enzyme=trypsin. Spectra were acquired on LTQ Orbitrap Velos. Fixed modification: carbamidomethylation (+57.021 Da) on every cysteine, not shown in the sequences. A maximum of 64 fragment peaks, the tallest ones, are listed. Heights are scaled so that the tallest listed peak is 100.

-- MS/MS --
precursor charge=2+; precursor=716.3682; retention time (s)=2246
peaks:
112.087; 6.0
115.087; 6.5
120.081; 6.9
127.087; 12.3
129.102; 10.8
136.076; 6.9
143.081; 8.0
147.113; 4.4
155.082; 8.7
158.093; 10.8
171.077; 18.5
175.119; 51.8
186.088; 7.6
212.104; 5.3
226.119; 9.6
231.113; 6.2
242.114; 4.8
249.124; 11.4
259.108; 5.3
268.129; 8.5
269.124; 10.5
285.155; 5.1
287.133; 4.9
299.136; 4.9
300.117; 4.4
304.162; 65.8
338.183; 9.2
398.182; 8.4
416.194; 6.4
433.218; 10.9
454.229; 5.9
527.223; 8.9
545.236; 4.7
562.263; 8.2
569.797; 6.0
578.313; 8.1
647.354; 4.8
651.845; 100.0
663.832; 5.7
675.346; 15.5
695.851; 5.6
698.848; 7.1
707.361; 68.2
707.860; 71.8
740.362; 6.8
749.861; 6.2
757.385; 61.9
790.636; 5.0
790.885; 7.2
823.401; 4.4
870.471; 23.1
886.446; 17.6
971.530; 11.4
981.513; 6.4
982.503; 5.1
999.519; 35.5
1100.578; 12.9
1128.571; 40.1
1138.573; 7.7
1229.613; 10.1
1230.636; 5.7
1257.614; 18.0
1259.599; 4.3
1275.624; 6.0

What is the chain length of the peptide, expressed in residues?
Its length is 11 residues.

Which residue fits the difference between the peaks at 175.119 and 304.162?
For a gap of 129.043, the match is glutamate (E), with residue mass 129.043.

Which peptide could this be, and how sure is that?
* EFRELPNIEER [0.99]

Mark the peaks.
112.087 -> imm R-17; 120.081 -> imm F; 158.093 -> y(1)-17; 175.119 -> y(1); 212.104 -> int PN; 249.124 -> a(2); 259.108 -> b(2)-18; 287.133 -> y(2)-17; 304.162 -> y(2); 416.194 -> b(3)-17; 433.218 -> b(3); 454.229 -> int ELPN; 545.236 -> b(4)-17; 562.263 -> b(4); 569.797 -> y(9)-17^2; 578.313 -> y(9)^2; 647.354 -> a(5); 651.845 -> y(10)^2; 675.346 -> b(5); 707.361 -> p-18^2; 707.860 -> p-17^2; 740.362 -> y(6)-17; 757.385 -> y(6); 870.471 -> y(7); 886.446 -> b(7); 971.530 -> a(8); 981.513 -> b(8)-18; 982.503 -> b(8)-17; 999.519 -> b(8); 1100.578 -> a(9); 1128.571 -> b(9); 1229.613 -> a(10); 1257.614 -> b(10)

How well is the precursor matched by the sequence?
m/z (calc) = 716.3650; error = +4.5 ppm.

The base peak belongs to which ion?
The peak at m/z 651.845 is the ion y(10)^2, which here means the last 10 residues (FRELPNIEER), charge 2+.

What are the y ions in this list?
y1, y2, y6, y7, y9 and y10.